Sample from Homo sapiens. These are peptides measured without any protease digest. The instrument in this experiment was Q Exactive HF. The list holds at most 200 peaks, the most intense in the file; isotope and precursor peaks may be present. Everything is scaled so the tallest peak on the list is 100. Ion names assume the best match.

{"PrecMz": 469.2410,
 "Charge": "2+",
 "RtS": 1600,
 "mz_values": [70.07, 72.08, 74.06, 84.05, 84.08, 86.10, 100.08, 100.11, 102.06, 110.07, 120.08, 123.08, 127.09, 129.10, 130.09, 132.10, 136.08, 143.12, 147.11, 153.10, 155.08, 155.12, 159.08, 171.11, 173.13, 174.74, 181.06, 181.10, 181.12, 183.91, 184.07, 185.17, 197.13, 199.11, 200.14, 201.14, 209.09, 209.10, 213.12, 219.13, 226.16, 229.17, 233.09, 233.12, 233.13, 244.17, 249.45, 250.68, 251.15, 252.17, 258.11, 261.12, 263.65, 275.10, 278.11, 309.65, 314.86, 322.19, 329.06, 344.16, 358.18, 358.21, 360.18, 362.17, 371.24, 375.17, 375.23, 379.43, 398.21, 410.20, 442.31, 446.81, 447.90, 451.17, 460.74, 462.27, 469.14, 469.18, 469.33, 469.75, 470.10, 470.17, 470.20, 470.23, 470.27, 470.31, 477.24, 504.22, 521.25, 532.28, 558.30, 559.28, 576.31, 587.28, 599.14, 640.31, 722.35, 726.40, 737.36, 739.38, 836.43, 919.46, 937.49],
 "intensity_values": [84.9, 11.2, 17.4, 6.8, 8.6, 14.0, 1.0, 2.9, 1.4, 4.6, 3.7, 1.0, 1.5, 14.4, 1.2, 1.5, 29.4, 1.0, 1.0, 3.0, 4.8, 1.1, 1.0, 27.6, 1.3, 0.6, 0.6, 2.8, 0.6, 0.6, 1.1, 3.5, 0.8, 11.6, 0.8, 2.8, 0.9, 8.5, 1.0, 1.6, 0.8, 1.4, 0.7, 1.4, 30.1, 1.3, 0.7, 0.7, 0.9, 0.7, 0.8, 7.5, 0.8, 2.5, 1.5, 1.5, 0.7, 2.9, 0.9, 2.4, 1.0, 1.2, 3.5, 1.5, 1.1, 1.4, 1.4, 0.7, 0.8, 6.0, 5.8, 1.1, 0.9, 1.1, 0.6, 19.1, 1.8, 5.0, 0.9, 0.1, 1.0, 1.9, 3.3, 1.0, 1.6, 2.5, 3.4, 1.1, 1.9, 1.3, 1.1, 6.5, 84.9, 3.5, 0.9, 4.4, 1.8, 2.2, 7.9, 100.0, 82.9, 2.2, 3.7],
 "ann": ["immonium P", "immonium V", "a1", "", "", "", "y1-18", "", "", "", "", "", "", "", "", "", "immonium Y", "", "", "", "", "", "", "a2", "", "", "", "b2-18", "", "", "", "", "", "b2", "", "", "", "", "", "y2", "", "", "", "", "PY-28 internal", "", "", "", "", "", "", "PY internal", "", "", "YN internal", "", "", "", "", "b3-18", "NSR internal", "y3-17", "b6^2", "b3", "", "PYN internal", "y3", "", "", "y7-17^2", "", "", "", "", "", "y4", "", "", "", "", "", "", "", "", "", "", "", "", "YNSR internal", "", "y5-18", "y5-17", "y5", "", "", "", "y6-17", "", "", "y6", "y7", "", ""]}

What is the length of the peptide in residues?
The peptide has 8 residues.

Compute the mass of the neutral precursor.
936.467 Da; that is (m/z − 1.00728) times 2.

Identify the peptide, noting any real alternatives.
TPYNSRTV
Chance of being right: 99%
Alternatives: none in contention

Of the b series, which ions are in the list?
b2, b3 and b6.

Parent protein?
Sodium- and chloride-dependent taurine transporter (SLC6A6, P31641), residues 596 to 603.